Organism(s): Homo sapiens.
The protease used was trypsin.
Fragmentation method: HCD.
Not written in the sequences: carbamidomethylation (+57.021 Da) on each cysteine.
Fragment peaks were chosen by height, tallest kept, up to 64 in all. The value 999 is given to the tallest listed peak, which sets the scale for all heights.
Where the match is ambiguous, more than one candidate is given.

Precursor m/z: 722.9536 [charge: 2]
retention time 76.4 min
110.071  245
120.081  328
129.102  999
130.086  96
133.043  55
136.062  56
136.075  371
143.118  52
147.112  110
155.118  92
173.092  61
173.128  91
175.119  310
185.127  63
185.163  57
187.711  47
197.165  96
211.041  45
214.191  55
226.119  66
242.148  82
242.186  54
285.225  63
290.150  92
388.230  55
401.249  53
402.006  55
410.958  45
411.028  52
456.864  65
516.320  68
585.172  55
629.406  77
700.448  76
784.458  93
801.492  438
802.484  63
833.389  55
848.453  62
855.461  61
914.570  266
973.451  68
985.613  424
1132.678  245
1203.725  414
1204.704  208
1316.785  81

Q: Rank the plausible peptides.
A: KIAFAITAIKGVGR (confidence 0.99)

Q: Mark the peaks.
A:
  175.119 y1+ +R
  388.230 y4+ +GVG
  516.320 y5+ +K
  629.406 y6+ +I
  700.448 y7+ +A
  801.492 y8+ +T
  401.249 y8++
  914.570 y9+ +I
  985.613 y10+ +A
  1132.678 y11+ +F
  1203.725 y12+ +A
  1316.785 y13+ +I
  242.186 b2+ +KI
  784.458 y8-NH3+
  214.191 a2+
  285.225 a3+
  173.092 internal TA
  185.127 internal IA
  290.150 internal AFA
  120.081 immonium F